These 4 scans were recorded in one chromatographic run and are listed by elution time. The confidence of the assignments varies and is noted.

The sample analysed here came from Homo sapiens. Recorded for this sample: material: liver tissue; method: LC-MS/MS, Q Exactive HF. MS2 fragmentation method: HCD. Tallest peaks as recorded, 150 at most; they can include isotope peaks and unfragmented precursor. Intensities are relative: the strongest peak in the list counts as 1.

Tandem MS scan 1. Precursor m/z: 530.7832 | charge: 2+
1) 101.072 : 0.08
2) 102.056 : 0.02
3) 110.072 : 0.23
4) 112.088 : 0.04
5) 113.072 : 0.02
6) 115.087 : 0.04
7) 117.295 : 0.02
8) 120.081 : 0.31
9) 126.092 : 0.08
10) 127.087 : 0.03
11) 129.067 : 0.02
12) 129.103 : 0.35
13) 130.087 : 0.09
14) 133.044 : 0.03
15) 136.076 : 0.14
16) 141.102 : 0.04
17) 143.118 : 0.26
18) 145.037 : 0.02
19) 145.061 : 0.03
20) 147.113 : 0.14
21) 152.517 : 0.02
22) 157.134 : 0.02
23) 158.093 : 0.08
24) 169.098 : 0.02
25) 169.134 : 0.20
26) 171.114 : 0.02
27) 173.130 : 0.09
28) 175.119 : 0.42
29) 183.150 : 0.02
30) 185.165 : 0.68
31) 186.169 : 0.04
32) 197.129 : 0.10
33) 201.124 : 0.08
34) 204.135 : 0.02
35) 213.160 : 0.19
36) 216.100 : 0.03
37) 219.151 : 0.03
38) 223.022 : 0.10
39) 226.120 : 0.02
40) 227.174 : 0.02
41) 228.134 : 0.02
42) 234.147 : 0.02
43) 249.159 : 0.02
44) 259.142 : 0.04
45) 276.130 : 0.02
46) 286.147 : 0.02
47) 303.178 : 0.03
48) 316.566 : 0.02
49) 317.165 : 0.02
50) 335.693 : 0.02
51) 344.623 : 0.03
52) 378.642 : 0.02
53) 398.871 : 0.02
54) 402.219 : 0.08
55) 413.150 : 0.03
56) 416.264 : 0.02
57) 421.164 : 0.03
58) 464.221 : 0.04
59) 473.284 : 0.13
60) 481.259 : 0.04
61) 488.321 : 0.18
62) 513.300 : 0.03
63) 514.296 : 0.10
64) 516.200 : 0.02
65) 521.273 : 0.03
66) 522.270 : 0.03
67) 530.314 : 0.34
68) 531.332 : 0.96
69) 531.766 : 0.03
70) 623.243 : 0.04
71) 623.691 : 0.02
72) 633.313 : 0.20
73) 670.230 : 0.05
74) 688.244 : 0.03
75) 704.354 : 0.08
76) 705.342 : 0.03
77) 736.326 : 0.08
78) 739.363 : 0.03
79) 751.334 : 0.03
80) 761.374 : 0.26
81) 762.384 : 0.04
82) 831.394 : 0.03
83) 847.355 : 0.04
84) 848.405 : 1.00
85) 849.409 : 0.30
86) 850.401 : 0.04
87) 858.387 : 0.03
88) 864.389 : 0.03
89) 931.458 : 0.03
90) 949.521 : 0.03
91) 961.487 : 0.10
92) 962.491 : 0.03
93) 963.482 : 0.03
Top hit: VLSGAC(+57.02)GLQR
Posterior probability: 99%
Competing matches: none found
Mods: carbamidomethylation on C6
Molecular formula: C43H77N15O14S
Matched intensity: 47%
Assigned peaks: 175.12 -> y1, 303.18 -> y2, 416.26 -> y3, 473.28 -> y4, 633.31 -> y5, 317.17 -> y5²⁺, 704.35 -> y6, 761.37 -> y7, 848.41 -> y8, 961.49 -> y9, 213.16 -> b2, 158.09 -> y1-NH3, 185.17 -> a2, 129.07 -> internal GA, 143.12 -> internal GL-CO, 145.06 -> internal SG, 171.11 -> internal GL, 173.13 -> internal LS-CO, 201.12 -> internal LS, 216.10 -> internal SGA, 101.07 -> imm. Q, 112.09 -> imm. R-NH3, 133.04 -> imm. C(cam), 186.17 -> a2 M+1, 762.38 -> y7 M+1, 849.41 -> y8 M+1, 962.49 -> y9 M+1

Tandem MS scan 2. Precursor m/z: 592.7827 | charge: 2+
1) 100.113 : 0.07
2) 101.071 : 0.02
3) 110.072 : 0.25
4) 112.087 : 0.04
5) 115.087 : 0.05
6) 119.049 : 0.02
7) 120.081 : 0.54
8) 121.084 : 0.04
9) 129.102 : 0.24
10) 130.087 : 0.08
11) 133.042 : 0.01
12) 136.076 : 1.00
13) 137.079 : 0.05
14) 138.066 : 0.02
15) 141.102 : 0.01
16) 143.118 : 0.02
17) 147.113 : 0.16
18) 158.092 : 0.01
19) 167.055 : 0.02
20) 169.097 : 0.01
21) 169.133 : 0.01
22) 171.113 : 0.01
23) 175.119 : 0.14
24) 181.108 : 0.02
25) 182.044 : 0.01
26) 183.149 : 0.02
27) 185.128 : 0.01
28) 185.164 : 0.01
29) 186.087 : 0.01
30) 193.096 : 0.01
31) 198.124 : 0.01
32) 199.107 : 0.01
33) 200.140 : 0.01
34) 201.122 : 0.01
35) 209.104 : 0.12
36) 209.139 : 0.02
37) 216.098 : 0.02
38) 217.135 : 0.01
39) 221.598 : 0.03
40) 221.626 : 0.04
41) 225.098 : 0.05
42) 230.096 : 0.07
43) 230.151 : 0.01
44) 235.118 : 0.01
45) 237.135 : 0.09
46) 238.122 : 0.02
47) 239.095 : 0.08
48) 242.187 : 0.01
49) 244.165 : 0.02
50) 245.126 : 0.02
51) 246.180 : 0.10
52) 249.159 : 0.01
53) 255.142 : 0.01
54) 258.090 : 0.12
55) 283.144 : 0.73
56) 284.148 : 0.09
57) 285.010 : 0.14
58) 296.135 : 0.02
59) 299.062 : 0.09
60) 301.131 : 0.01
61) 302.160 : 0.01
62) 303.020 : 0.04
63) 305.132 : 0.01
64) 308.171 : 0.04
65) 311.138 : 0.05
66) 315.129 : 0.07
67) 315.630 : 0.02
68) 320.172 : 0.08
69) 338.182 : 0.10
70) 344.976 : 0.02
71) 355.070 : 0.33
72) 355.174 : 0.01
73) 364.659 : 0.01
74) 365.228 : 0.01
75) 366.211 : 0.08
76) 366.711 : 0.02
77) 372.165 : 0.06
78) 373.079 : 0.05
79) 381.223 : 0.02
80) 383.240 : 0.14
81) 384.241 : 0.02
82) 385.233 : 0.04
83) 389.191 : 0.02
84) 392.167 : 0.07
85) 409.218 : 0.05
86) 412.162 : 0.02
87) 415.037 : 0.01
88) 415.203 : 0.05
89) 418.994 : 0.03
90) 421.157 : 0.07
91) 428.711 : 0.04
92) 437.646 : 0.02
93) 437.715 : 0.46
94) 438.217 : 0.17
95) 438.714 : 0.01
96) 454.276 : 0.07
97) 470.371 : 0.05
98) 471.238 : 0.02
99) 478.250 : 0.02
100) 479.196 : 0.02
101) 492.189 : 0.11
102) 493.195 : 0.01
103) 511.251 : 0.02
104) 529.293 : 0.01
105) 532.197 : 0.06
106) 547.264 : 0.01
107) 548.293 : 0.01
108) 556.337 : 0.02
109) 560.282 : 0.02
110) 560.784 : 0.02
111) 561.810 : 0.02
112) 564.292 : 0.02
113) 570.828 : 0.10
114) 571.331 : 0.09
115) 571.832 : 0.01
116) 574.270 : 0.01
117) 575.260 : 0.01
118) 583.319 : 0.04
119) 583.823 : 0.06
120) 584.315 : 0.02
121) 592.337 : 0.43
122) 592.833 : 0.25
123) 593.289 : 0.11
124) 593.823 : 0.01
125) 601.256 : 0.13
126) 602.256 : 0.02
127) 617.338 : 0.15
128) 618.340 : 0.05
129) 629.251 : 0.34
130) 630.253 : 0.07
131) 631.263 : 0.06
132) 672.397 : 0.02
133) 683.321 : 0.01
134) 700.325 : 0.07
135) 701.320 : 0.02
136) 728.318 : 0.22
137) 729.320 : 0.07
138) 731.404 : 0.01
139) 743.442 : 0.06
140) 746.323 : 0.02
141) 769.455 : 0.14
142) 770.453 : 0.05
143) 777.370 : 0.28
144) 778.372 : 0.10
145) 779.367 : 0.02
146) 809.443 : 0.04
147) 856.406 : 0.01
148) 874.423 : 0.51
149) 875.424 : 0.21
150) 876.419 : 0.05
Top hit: YFPC(+57.02)YAHVK
Posterior probability: 99%
Competing matches: none found
Mods: carbamidomethylation on C4
Molecular formula: C57H77N13O13S
Matched intensity: 62%
Assigned peaks: 147.11 -> y1, 246.18 -> y2, 383.24 -> y3, 454.28 -> y4, 617.34 -> y5, 777.37 -> y6, 389.19 -> y6²⁺, 874.42 -> y7, 437.72 -> y7²⁺, 511.25 -> y8²⁺, 311.14 -> b2, 129.10 -> y1-H2O, 130.09 -> y1-NH3, 365.23 -> y3-H2O, 366.21 -> y3-NH3, 283.14 -> a2, 181.11 -> internal AH-CO, 209.10 -> internal AH, 209.14 -> internal HV-CO, 217.14 -> internal FP-CO, 230.10 -> internal PC(+57.02)-CO, 237.14 -> internal HV, 245.13 -> internal FP, 258.09 -> internal PC(+57.02), 308.17 -> internal AHV, 372.17 -> internal YAH, 421.16 -> internal PC(+57.02)Y, 471.24 -> internal YAHV, 492.19 -> internal PC(+57.02)YA, 532.20 -> internal C(+57.02)YAH, 629.25 -> internal PC(+57.02)YAH, 728.32 -> internal PC(+57.02)YAHV, 110.07 -> imm. H, 120.08 -> imm. F, 133.04 -> imm. C(cam), 136.08 -> imm. Y, 121.08 -> imm. F M+1, 137.08 -> imm. Y M+1, 284.15 -> a2 M+1, 384.24 -> y3 M+1, 438.22 -> y7²⁺ M+1, 493.20 -> internal PC(+57.02)YA M+1, 618.34 -> y5 M+1, 630.25 -> internal PC(+57.02)YAH M+1, 729.32 -> internal PC(+57.02)YAHV M+1, 778.37 -> y6 M+1, 875.42 -> y7 M+1

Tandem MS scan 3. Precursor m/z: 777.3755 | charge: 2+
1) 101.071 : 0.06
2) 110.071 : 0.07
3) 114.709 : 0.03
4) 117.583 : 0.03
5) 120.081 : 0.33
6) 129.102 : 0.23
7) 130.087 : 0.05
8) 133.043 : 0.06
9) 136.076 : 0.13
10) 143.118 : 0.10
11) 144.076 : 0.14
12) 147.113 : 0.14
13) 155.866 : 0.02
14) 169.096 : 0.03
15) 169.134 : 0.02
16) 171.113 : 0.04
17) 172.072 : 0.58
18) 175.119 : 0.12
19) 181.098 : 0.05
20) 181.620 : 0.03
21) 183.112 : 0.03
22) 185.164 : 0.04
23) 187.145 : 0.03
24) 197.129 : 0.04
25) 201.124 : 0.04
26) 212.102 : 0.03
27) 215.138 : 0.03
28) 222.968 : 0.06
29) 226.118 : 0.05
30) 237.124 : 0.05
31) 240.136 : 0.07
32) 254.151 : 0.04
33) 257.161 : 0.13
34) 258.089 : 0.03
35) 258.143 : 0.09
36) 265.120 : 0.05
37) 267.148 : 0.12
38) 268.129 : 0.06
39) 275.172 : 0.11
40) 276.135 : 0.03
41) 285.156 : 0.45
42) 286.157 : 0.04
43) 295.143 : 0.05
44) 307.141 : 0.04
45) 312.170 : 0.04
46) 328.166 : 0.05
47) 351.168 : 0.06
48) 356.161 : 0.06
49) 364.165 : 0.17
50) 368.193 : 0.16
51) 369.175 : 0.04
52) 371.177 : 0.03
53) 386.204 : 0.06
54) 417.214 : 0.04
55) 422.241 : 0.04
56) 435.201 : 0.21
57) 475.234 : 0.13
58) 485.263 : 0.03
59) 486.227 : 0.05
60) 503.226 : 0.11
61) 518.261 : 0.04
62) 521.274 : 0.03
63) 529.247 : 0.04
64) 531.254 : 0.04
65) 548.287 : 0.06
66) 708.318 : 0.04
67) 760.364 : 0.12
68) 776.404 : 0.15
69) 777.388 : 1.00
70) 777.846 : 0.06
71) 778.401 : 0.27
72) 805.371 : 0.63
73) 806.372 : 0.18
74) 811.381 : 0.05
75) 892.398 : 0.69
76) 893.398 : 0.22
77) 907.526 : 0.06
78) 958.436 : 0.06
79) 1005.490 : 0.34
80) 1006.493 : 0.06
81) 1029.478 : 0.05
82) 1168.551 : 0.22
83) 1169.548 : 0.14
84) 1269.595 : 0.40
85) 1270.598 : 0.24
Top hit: NGITYLSPC(+57.02)LAGC(+57.02)K
Posterior probability: 80%
Competing matches: NGITYISPC(+57.02)LAGC(+57.02)K (confidence 15%)
The I/L forms fit the peaks equally well.
Assigned peaks for the leading candidate: 147.11 -> y1, 307.14 -> y2, 364.17 -> y3, 435.20 -> y4, 548.29 -> y5, 708.32 -> y6, 805.37 -> y7, 892.40 -> y8, 1005.49 -> y9, 1168.55 -> y10, 1269.60 -> y11, 172.07 -> b2, 285.16 -> b3, 386.20 -> b4, 129.10 -> y1-H2O, 130.09 -> y1-NH3, 267.15 -> b3-H2O, 268.13 -> b3-NH3, 368.19 -> b4-H2O, 369.18 -> b4-NH3, 531.25 -> b5-H2O, 144.08 -> a2, 257.16 -> a3, 143.12 -> internal GI-CO, 171.11 -> internal GI, 183.11 -> internal LS-H2O, 187.15 -> internal IT-CO, 197.13 -> internal IT-H2O, 201.12 -> internal LS, 215.14 -> internal IT, 237.12 -> internal TY-CO, 258.09 -> internal PC(+57.02), 265.12 -> internal TY, 371.18 -> internal PC(+57.02)L, 133.04 -> imm. C(cam), 136.08 -> imm. Y, 286.16 -> b3 M+1, 806.37 -> y7 M+1, 893.40 -> y8 M+1, 1006.49 -> y9 M+1, 1169.55 -> y10 M+1, 1270.60 -> y11 M+1

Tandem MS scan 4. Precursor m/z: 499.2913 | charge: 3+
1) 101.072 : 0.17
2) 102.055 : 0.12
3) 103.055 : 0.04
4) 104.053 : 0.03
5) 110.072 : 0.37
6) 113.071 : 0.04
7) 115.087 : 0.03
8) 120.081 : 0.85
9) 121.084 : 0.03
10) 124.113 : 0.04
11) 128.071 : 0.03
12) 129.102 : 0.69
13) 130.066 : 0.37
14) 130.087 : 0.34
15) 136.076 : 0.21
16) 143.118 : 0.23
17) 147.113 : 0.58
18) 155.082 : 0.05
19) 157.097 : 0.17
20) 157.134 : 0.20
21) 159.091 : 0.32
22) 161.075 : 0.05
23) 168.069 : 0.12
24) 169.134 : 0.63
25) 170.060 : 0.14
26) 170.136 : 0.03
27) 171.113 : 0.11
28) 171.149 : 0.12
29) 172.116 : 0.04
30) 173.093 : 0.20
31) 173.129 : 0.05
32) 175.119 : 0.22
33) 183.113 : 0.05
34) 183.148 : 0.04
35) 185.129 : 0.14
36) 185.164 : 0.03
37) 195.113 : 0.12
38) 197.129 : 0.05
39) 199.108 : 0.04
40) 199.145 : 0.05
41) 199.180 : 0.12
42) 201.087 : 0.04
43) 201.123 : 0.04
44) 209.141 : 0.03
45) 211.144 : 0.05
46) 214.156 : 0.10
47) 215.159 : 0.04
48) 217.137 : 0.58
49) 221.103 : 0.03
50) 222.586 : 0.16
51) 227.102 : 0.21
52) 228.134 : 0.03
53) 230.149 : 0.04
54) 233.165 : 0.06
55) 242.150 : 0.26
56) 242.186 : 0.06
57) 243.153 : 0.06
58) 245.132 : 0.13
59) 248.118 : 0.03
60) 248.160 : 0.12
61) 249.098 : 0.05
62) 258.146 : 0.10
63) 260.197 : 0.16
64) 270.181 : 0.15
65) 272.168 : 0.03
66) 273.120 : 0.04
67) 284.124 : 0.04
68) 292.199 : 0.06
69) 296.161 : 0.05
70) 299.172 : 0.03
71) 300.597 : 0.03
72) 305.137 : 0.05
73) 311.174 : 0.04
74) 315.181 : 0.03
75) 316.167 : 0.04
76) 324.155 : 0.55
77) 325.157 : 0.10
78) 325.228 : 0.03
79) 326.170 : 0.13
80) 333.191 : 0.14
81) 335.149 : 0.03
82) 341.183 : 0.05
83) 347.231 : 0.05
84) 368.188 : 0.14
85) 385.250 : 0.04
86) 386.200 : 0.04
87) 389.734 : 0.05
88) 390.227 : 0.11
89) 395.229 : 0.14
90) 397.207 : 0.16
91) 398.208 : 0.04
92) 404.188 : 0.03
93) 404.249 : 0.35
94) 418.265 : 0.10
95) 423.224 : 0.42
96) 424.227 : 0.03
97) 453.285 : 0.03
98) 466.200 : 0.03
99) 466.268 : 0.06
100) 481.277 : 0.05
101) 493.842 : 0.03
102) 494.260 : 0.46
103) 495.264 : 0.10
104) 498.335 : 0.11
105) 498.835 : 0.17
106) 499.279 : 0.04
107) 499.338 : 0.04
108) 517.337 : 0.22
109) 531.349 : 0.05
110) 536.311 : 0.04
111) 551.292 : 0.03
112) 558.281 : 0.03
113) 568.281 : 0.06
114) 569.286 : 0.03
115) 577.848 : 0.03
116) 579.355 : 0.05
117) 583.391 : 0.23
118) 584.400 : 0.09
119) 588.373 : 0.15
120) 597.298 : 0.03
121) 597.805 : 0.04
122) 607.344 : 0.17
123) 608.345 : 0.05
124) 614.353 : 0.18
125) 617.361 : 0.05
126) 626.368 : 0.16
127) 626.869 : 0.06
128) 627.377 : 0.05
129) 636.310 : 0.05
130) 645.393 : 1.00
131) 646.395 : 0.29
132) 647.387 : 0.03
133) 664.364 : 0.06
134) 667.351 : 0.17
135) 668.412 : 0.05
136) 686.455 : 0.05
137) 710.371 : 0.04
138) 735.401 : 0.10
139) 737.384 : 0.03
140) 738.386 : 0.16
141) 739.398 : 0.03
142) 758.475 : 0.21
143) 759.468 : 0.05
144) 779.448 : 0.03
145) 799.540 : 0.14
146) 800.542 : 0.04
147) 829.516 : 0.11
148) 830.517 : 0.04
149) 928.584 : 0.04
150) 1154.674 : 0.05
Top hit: IMPPEVAIGALGSIK
Posterior probability: 99%
Competing matches: none found
Mods: none
Molecular formula: C68H118N16O19S
Matched intensity: 46%
Assigned peaks: 147.11 -> y1, 260.20 -> y2, 347.23 -> y3, 404.25 -> y4, 517.34 -> y5, 588.37 -> y6, 645.39 -> y7, 758.48 -> y8, 829.52 -> y9, 928.58 -> y10, 1154.67 -> y12, 577.85 -> y12²⁺, 626.37 -> y13²⁺, 245.13 -> b2, 568.28 -> b5, 667.35 -> b6, 738.39 -> b7, 129.10 -> y1-H2O, 130.09 -> y1-NH3, 242.19 -> y2-H2O, 617.36 -> y13-H2O²⁺, 217.14 -> a2, 242.15 -> internal AIG, 258.15 -> internal LGS, 299.17 -> internal GALG, 324.16 -> internal PPE, 326.17 -> internal PEV, 397.21 -> internal PEVA, 423.22 -> internal PPEV, 494.26 -> internal PPEVA, 607.34 -> internal PPEVAI, 102.06 -> imm. E, 104.05 -> imm. M, 243.15 -> internal AIG M+1, 325.16 -> internal PPE M+1, 398.21 -> internal PEVA M+1, 424.23 -> internal PPEV M+1, 495.26 -> internal PPEVA M+1, 569.29 -> b5 M+1, 608.35 -> internal PPEVAI M+1, 626.87 -> y13²⁺ M+1, 646.40 -> y7 M+1, 830.52 -> y9 M+1